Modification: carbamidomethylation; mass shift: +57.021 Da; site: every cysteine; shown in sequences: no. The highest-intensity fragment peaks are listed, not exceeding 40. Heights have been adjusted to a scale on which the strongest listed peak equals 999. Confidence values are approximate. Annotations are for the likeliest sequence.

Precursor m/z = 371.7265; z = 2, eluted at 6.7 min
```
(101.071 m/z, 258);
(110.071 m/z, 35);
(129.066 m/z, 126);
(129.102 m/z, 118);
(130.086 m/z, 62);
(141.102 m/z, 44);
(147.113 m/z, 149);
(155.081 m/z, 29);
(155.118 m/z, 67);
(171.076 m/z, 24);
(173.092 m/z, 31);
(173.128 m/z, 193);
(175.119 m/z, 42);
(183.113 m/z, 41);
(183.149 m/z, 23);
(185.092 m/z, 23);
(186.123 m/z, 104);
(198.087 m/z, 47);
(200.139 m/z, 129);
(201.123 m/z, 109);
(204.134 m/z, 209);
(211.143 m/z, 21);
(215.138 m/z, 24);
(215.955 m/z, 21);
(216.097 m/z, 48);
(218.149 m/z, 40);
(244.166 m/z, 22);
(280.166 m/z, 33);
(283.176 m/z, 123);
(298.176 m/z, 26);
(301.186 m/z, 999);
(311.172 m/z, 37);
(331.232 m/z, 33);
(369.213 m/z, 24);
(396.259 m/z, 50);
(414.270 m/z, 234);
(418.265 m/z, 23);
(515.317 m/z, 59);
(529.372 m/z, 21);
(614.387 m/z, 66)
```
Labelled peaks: y1 +K at 147.113, y2 +G at 204.134, y3 +P at 301.186, y4 +L at 414.270, y6 +SL at 614.387, b2 +GA at 129.066, b3 +S at 216.097, y1-H2O at 129.102, y1-NH3 at 130.086, y2-H2O at 186.123, y3-H2O at 283.176, y4-H2O at 396.259, b3-H2O at 198.087, b4-H2O at 311.172, a2 at 101.071, int. PG at 155.081, int. SL-CO at 173.128, int. SL-H2O at 183.113, int. LP-CO at 183.149, int. SL at 201.123, int. LP at 211.143
Call: GASLLPGK 99%
Modifications: none
Mass error: -0.1 ppm
Share of listed intensity explained: 81%
Cleavages seen: 6 of 7
Measured neutral mass: 741.438 Da
Residues whose order the peaks leave open: G1-A2

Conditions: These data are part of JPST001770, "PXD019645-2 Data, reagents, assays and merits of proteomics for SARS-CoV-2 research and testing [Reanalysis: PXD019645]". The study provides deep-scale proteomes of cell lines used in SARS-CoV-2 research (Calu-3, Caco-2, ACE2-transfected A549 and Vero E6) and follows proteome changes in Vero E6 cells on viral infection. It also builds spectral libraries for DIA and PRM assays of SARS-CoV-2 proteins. Proteins were proteolysed with trypsin. Note that the instrument was Orbitrap Fusion Lumos.